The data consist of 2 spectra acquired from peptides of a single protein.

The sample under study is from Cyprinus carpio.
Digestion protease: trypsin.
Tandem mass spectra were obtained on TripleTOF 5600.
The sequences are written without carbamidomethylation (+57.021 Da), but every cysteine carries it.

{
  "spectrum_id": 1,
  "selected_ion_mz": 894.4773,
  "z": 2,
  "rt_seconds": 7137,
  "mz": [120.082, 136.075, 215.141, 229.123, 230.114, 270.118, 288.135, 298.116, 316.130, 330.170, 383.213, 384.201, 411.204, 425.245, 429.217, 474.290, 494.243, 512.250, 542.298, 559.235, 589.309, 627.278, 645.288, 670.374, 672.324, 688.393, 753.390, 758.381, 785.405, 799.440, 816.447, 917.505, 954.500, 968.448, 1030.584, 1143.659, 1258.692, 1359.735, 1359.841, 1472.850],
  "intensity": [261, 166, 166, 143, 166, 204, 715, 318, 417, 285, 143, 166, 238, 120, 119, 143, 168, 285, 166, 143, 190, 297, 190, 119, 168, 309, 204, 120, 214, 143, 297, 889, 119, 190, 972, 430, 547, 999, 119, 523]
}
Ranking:
1. EWITDIITQVDDIVK [0.99]
Marked peaks: int(IT) = 215.14; int(TQ) = 230.11; a2 = 288.14; b2-H2O = 298.12; b2 = 316.13; b3-H2O = 411.20; b3 = 429.22; y4 = 474.29; b4-H2O = 512.25; y5 = 589.31; b5-H2O = 627.28; b5 = 645.29; y6-H2O = 670.37; y6 = 688.39; b6 = 758.38; y7 = 816.45; y8 = 917.51; b8-H2O = 954.50; y9 = 1030.58; y10 = 1143.66; y11 = 1258.69; y12 = 1359.74

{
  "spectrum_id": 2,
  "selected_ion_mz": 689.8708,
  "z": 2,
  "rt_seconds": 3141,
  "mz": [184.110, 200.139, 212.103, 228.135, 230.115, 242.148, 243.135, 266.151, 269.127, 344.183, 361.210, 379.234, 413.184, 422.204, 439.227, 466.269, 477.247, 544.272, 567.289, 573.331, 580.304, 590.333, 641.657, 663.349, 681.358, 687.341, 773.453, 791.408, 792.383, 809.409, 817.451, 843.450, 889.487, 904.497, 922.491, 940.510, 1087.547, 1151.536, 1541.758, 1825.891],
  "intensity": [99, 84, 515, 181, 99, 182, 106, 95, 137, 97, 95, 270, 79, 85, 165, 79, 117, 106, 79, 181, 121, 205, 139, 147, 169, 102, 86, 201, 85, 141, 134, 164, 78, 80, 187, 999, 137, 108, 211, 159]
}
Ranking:
1. INPNPPALSNTQI [0.99]
Marked peaks: a2 = 200.14; int(NP) = 212.10; b2 = 228.14; int(TQ) = 230.12; y2-H2O = 242.15; y2-NH3 = 243.14; int(PPA) = 266.15; y3-NH3 = 344.18; y3 = 361.21; int(PPAL) = 379.23; b4-NH3 = 422.20; b4 = 439.23; int(PPALS) = 466.27; int(PNPPA) = 477.25; y5-H2O = 544.27; int(PNPPAL) = 590.33; parent-NH3++ = 681.36; b7-NH3 = 687.34; b8 = 817.45; y8 = 843.45; b9 = 904.50; y9-H2O = 922.49; y9 = 940.51

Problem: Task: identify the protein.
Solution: Uncharacterized protein LOC109067517 isoform X1 (LOC109067517, A0A9Q9Y7S7).

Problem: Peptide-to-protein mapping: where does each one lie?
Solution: EWITDIITQVDDIVK (113-127), INPNPPALSNTQI (394-406).

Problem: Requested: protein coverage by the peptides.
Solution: Out of 406 residues, 28; that is 7%.